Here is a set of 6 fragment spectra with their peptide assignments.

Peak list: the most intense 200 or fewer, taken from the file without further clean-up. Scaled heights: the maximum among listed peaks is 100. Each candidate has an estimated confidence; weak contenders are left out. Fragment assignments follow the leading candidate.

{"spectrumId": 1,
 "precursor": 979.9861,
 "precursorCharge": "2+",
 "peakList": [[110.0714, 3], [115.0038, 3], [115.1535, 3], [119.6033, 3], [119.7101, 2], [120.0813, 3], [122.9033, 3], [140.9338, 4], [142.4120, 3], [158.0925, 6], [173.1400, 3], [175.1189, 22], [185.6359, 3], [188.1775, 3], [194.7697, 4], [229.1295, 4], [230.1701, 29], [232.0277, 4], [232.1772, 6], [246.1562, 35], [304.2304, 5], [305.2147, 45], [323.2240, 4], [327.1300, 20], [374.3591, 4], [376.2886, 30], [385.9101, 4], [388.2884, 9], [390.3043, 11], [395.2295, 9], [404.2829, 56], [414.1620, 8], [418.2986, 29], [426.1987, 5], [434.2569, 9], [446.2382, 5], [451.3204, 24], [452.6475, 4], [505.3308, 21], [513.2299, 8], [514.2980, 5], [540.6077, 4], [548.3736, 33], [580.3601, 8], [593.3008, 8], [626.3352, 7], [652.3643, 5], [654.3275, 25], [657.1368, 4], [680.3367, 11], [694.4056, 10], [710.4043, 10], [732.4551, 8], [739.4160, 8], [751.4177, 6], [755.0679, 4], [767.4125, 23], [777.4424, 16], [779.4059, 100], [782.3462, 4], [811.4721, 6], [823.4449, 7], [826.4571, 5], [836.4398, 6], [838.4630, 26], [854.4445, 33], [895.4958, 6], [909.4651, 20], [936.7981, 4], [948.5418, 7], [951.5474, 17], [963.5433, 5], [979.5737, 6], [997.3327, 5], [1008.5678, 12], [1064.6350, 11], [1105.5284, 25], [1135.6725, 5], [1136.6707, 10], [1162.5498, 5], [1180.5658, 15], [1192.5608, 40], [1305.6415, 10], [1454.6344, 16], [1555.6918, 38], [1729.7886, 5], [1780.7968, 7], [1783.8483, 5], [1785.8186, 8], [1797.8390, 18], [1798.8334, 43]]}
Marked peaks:
120.0813 → immonium F
158.0925 → y1-NH3
175.1189 → y1
229.1295 → y2-NH3
246.1562 → y2
305.2147 → whole tag
327.1300 → int. PND
376.2886 → a1
404.2829 → b1
414.1620 → int. SPND
426.1987 → int. PNDV
446.2382 → y4
505.3308 → b2
513.2299 → int. PNDVS
593.3008 → y5
626.3352 → a3
654.3275 → b3
680.3367 → y6
739.4160 → a4
767.4125 → b4
779.4059 → y7
836.4398 → b5-H2O
854.4445 → b5
1105.5284 → y10
1162.5498 → b8-H2O
1180.5658 → b8
1192.5608 → y11
1305.6415 → y12
1454.6344 → y13
1555.6918 → y14
Rank 1: [+304.2071]-VTC[+45.9877]ISPNDVSFAEAR
Confidence in the match: probable
Neutral mass: 1957.958 Da

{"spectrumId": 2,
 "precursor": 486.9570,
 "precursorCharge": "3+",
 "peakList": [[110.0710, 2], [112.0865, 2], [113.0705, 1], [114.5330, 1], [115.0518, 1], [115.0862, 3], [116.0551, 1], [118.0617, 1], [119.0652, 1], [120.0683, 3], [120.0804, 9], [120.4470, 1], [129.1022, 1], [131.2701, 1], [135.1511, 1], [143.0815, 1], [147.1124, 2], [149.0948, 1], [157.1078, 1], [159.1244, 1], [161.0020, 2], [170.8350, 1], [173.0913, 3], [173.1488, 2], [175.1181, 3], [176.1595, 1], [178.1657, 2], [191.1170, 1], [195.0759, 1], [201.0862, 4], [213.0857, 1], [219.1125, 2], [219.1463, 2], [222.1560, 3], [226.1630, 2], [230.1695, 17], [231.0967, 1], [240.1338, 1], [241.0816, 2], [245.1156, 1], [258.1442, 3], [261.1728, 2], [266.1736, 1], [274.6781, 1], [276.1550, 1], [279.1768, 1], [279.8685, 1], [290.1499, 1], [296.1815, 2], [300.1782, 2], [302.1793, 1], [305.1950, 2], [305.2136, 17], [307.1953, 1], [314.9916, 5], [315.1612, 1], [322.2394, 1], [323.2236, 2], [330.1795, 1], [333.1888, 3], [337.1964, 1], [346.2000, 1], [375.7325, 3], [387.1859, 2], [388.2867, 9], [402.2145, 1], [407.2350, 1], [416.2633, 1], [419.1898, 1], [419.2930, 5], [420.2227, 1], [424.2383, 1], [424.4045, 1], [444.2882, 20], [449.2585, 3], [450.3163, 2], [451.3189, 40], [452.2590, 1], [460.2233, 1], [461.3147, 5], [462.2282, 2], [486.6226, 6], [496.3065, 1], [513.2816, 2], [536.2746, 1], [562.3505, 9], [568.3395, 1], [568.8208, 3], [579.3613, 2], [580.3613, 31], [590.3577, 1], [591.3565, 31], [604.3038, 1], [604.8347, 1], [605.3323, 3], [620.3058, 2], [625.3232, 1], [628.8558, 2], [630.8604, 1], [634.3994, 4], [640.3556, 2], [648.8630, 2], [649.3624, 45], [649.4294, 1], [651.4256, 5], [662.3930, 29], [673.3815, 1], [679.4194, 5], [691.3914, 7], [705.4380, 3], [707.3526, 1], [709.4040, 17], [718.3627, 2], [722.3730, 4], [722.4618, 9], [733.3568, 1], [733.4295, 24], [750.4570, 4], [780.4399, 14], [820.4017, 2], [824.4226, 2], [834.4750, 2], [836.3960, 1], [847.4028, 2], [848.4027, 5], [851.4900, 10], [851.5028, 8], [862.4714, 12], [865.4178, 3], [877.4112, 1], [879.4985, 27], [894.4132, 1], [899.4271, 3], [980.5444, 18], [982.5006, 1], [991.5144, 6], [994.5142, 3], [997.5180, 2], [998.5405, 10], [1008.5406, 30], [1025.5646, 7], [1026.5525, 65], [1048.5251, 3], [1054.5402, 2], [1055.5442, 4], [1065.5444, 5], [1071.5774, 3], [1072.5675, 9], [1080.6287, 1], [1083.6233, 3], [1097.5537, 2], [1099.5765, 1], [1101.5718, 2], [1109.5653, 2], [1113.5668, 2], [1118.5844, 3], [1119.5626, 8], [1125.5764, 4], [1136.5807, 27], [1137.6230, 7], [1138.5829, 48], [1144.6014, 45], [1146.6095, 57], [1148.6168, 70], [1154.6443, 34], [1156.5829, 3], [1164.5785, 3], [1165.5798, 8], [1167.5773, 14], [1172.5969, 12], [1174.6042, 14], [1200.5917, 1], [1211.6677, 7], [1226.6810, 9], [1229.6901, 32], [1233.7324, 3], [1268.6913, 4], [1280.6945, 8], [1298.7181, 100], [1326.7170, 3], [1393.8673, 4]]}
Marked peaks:
112.0865 → immonium R-NH3
120.0804 → immonium F
135.1511 → tag reporter
226.1630 → y1^2+
290.1499 → int. FAA
296.1815 → b2-NH3^2+
305.2136 → whole tag
346.2000 → y3-H2O^2+
375.7325 → b4^2+
419.1898 → int. FAAE
451.3189 → y1
461.3147 → b1
562.3505 → y2-H2O
580.3613 → y2
591.3565 → b2-NH3
651.4256 → a3
662.3930 → b3-NH3
679.4194 → b3
691.3914 → y3-H2O
709.4040 → y3
722.4618 → a4
733.4295 → b4-NH3
750.4570 → b4
780.4399 → y4
851.5028 → a5
862.4714 → b5-NH3
879.4985 → b5
980.5444 → a6
991.5144 → b6-NH3
998.5405 → y6
1008.5406 → b6
Rank 1: (tmtpro)-RFAAEEK(tmtpro)
Confidence in the match: confident
Matched intensity: 29%; Bonds covered: 5 of 6; Neutral mass: 1457.849 Da

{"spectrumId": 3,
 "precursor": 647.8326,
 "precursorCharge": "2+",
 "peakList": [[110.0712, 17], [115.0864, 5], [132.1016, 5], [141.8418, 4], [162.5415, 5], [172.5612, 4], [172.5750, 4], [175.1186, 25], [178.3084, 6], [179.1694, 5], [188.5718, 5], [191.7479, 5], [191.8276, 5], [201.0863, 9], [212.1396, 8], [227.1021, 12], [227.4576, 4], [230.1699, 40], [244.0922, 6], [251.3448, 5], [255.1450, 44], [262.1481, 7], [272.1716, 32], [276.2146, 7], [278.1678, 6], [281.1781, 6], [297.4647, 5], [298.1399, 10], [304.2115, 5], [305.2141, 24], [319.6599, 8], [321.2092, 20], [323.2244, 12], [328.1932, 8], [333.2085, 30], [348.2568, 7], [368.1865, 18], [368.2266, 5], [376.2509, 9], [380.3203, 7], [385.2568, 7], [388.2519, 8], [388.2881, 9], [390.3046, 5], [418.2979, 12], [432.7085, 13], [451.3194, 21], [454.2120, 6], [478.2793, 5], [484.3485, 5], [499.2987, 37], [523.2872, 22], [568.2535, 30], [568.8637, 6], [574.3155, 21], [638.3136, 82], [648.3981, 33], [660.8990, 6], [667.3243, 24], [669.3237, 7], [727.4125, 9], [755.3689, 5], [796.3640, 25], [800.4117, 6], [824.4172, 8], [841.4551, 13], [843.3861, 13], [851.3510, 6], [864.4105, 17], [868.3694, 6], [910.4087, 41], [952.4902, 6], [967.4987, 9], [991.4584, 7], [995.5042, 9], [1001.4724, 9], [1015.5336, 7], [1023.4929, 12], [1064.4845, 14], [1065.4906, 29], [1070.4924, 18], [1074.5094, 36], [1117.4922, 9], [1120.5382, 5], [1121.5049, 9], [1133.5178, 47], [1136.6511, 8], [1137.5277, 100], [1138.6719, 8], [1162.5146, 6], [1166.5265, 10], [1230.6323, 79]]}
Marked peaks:
175.1186 → y1
255.1450 → y2-NH3
272.1716 → y2
305.2141 → whole tag
368.2266 → y3-NH3
385.2568 → y3
454.2120 → b1
499.2987 → y4
568.2535 → b2
667.3243 → b3
727.4125 → y6
796.3640 → b4
824.4172 → y7-NH3
841.4551 → y7
910.4087 → b5
995.5042 → a6
1023.4929 → b6
1120.5382 → b7
Rank 1: [+304.2071]-C[+45.9877]NVENLPR
Confidence in the match: probable
Neutral mass: 1293.651 Da

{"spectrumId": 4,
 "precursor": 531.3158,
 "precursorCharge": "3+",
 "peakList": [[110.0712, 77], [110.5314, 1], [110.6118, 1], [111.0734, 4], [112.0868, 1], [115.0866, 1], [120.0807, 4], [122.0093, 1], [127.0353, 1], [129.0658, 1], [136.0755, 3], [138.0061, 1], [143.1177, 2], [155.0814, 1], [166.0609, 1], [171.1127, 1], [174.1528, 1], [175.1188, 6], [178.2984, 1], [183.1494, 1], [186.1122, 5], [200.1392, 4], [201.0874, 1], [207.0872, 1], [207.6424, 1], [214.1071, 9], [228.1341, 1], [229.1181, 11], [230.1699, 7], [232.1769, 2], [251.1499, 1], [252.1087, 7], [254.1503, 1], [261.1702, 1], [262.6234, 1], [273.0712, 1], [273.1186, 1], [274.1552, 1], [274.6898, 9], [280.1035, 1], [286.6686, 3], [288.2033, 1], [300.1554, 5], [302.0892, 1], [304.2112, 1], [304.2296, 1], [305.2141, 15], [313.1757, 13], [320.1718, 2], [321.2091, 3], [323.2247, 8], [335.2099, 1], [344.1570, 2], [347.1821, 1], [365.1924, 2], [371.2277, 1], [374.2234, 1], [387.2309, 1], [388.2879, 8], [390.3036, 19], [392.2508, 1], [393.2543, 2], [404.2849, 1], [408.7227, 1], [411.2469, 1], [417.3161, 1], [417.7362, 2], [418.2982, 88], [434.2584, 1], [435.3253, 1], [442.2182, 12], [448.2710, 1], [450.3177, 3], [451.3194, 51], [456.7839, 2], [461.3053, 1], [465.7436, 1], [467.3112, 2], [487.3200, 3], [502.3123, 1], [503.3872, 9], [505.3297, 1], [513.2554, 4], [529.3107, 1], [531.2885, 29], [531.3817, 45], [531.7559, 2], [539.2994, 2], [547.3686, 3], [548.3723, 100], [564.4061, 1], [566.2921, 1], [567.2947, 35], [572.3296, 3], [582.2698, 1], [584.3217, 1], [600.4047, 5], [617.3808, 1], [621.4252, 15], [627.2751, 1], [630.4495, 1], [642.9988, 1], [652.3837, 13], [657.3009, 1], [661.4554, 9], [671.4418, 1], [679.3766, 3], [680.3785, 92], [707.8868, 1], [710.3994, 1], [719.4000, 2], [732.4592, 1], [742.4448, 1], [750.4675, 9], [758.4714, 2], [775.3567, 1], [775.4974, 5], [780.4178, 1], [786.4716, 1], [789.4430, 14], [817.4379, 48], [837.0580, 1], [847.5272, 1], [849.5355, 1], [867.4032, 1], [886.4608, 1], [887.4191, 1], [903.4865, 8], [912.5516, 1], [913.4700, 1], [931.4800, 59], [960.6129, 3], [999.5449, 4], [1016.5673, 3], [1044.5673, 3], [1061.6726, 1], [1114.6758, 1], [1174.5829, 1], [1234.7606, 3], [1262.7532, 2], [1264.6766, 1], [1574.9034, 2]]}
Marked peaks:
110.0712 → immonium H
111.0734 → immonium H isotope
200.1392 → int. NL-CO
228.1341 → int. NL
251.1499 → int. LH
252.1087 → int. HN
274.6898 → y2^2+
305.2141 → whole tag
365.1924 → int. LHN
390.3036 → a1
418.2982 → b1
448.2710 → y5-NH3^2+
451.3194 → y1
456.7839 → y5^2+
539.2994 → a2
548.3723 → y2
567.2947 → b2
652.3837 → a3
661.4554 → y3
680.3785 → b3
758.4714 → y4-NH3
775.4974 → y4
789.4430 → a4
817.4379 → b4
903.4865 → a5
912.5516 → y5
913.4700 → b5-H2O
931.4800 → b5
1016.5673 → a6
1044.5673 → b6
Rank 1: [+304.2071]-LC[+45.9877]LHNLPK[+304.2071]
Confidence in the match: probable
Neutral mass: 1590.926 Da

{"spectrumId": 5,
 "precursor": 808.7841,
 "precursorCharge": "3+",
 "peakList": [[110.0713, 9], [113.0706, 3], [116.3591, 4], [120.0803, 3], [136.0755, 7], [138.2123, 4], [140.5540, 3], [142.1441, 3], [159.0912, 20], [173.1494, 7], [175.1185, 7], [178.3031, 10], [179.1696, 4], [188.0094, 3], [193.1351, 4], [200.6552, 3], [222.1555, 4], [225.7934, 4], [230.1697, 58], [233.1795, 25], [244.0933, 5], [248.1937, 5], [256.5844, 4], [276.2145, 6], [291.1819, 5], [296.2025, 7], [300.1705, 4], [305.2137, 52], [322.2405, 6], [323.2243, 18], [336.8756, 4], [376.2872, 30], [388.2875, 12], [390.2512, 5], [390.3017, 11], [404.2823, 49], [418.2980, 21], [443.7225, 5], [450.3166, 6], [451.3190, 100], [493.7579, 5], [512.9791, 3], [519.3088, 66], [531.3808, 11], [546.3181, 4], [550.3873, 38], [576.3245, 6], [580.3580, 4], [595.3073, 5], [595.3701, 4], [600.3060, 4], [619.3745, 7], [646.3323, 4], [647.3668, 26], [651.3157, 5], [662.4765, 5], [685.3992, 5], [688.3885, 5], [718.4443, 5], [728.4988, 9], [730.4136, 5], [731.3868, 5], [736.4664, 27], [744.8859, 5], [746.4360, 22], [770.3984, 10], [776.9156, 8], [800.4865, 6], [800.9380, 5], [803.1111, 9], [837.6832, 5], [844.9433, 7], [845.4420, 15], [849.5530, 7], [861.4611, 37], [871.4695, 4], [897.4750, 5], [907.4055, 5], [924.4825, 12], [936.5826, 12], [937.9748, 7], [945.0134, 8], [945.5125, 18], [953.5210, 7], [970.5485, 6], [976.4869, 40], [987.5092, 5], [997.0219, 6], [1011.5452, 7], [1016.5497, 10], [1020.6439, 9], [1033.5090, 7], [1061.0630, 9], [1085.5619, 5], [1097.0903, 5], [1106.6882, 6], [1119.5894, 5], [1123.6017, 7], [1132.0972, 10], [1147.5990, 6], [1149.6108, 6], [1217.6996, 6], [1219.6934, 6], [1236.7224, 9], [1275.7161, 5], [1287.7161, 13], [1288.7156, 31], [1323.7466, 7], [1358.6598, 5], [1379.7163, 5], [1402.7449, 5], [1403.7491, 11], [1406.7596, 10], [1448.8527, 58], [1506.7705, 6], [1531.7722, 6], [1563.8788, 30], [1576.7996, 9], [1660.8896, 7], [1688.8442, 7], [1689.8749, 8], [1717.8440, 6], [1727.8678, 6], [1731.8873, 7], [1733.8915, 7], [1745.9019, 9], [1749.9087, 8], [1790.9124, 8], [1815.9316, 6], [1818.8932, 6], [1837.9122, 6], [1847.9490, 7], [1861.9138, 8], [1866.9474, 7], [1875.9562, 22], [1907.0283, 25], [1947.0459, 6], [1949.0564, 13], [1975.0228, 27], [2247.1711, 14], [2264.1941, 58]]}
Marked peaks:
159.0912 → immonium W
244.0933 → int. DQ
300.1705 → int. LW
305.2137 → whole tag
376.2872 → a1
404.2823 → b1
451.3190 → y1
519.3088 → b2
550.3873 → y2
595.3073 → b8^2+
619.3745 → a3
647.3668 → b3
651.3157 → b9-NH3^2+
718.4443 → a4
736.4664 → y3
744.8859 → b11^2+
746.4360 → b4
803.1111 → prec-NH3^3+
844.9433 → b13^2+
849.5530 → y4
861.4611 → b5
936.5826 → y5
937.9748 → b14^2+
945.0134 → y14-NH3^2+
945.5125 → y14-NH3^2+ isotope
953.5210 → y14^2+
976.4869 → b6
987.5092 → b15^2+
1033.5090 → b7
1106.6882 → y7
1358.6598 → b10-NH3
1448.8527 → y10
1563.8788 → y11
1660.8896 → y12-H2O
Rank 1: (tmtpro)-VDQVDDGREGLSLWVK(tmtpro)
Confidence in the match: confident
Matched intensity: 44%; Bonds covered: 14 of 15; Neutral mass: 2423.330 Da

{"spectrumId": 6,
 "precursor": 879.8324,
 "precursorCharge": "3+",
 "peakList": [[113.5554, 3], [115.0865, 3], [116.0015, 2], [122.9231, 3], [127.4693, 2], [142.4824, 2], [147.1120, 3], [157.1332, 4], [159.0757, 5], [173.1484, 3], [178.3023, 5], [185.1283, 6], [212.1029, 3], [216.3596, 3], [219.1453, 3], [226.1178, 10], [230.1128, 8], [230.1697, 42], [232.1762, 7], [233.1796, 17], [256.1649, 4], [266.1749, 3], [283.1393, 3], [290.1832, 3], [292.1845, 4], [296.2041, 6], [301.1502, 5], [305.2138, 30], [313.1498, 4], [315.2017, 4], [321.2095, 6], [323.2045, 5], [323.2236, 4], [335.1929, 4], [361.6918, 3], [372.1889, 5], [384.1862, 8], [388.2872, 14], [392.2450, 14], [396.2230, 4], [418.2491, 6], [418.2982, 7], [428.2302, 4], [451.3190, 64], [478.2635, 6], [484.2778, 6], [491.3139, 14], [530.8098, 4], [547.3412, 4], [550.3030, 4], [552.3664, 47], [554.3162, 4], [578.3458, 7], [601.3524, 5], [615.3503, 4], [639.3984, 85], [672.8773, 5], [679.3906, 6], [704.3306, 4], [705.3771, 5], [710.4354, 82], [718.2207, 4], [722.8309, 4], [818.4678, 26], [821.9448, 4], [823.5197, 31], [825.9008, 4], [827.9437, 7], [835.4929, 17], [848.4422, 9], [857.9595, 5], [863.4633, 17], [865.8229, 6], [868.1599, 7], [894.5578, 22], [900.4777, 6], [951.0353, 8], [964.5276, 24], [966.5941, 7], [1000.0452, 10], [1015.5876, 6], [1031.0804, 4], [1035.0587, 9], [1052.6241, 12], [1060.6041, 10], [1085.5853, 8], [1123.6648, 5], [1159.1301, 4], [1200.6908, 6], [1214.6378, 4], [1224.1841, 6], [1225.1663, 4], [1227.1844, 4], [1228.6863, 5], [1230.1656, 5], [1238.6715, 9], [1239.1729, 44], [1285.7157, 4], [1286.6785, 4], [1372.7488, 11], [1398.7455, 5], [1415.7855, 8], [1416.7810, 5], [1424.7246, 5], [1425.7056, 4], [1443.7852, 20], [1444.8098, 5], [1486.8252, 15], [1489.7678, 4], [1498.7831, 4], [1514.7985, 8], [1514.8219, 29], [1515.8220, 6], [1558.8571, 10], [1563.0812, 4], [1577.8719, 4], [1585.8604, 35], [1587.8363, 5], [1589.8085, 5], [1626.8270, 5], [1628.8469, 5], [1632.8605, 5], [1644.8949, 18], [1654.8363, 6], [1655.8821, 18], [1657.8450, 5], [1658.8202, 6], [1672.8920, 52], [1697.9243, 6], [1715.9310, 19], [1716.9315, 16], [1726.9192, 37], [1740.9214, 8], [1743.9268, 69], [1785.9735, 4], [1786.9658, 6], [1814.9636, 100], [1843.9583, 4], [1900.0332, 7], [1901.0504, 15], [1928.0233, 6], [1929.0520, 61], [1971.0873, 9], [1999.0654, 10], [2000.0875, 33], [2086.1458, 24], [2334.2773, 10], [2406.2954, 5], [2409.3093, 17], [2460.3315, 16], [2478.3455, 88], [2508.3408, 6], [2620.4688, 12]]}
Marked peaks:
157.1332 → int. AL-CO
159.0757 → int. SA
185.1283 → int. AL
212.1029 → int. SAA-H2O
226.1178 → int. PQ
230.1128 → int. SAA
256.1649 → int. AAL
301.1502 → int. SAAA
305.2138 → whole tag
313.1498 → int. PAGS
384.1862 → int. PAGSA
392.2450 → b1
418.2491 → b5^2+
451.3190 → y1
491.3139 → b2
530.8098 → b7^2+
552.3664 → y2
578.3458 → b3
639.3984 → y3
679.3906 → b4
710.4354 → y4
818.4678 → b5-NH3
823.5197 → y5
827.9437 → b15-H2O^2+
835.4929 → b5
863.4633 → b16-H2O^2+
894.5578 → y6
964.5276 → b18^2+
1000.0452 → b19^2+
1052.6241 → y8
1060.6041 → b7
1123.6648 → y9
1228.6863 → b9
1285.7157 → b10
1372.7488 → b11
1415.7855 → a12
1416.7810 → a12 isotope
1443.7852 → b12
1486.8252 → a13
1514.8219 → b13
1515.8220 → b13 isotope
1577.8719 → y15
1585.8604 → b14
1644.8949 → a15
1672.8920 → b15
1715.9310 → a16
1716.9315 → a16 isotope
1743.9268 → b16
1785.9735 → y17-NH3
1786.9658 → a17
1814.9636 → b17
Rank 1: (tmtpro)-SVSTRPQPAGSAAASAALASTK(tmtpro)
Confidence in the match: confident
Matched intensity: 54%; Bonds covered: 19 of 21; Neutral mass: 2636.475 Da

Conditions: Taxonomy: Mus musculus. Protease for the digest: trypsin. Note that the instrument was Orbitrap Fusion Lumos.